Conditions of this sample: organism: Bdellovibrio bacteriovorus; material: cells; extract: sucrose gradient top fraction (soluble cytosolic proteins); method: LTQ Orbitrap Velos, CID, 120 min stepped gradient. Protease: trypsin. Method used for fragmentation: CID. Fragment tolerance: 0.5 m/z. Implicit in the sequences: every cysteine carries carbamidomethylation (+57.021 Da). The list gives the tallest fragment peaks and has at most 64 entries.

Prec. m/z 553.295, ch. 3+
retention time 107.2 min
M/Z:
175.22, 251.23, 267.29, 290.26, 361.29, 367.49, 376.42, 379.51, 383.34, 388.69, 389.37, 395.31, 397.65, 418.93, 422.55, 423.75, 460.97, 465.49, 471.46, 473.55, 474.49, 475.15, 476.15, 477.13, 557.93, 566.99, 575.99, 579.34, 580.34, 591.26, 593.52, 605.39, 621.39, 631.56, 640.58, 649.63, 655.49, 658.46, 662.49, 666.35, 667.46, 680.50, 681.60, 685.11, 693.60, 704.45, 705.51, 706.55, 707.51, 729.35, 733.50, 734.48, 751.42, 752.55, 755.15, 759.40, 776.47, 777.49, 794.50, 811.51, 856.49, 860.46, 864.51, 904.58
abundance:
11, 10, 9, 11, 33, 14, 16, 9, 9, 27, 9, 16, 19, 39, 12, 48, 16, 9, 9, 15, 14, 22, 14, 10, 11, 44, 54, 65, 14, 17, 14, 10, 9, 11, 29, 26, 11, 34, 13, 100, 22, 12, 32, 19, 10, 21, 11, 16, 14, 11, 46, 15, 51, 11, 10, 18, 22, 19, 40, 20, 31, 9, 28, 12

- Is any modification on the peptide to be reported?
  Nope.

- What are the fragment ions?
  175.22 [y1] | 290.26 [y2 or y5++] | 361.29 [y3] | 376.42 [b8++] | 423.75 [b9-H2O++] | 566.99 [b12-H2O++] | 575.99 [b12++] | 579.34 [y5] | 580.34 [y5 isotope] | 640.58 [b13-H2O++] | 649.63 [b13++] | 666.35 [y6] | 667.46 [y6 isotope] | 680.50 [b7] | 685.11 [b14++] | 729.35 [y14++] | 733.50 [b15-H2O++ or b8-H2O] | 751.42 [b8] | 752.55 [b8 isotope] | 794.50 [y7] | 864.51 [b9]

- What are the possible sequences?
  SIHLAASALQSAFADR (confidence 99%)

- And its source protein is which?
  Glutathione hydrolase proenzyme (B9G79_02105, A0A1Z3N4N8, Bdellovibrio bacteriovorus), residues 320 to 335.

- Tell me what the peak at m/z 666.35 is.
  For m/z 666.35, the assignment is y6: the last 6 residues (SAFADR), charge 1+.